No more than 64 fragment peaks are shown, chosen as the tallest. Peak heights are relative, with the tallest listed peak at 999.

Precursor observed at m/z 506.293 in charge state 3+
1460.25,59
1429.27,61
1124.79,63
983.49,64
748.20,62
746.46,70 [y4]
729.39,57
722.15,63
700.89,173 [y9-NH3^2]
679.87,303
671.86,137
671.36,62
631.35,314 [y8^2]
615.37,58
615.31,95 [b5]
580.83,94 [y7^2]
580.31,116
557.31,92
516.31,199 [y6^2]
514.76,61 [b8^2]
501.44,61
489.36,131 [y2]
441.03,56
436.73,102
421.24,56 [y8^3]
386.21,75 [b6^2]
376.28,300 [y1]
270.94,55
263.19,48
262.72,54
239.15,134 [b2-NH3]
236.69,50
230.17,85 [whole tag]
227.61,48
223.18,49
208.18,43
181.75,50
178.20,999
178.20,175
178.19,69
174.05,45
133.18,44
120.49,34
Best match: VRTEEREQIK(tmt)
Reliability: 99%
Mods: a TMT 6/10/11-plex tag on K10
Elemental formula: C61[13C]4H114N19[15N]O21
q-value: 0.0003
Precursor neutral mass: 1515.857 Da

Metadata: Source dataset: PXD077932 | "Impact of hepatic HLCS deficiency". The specimen is from Mus musculus. Conditions of this sample: run type: fraction series; material: liver; genotype: Hlcs floxed; time: 24 h fasted; tmt mix: eGFP-injected control and iCre-injected Hlcs liver knockout; fraction: 14. The protease here was trypsin. Spectra from Orbitrap Fusion Lumos, fragmentation method HCD.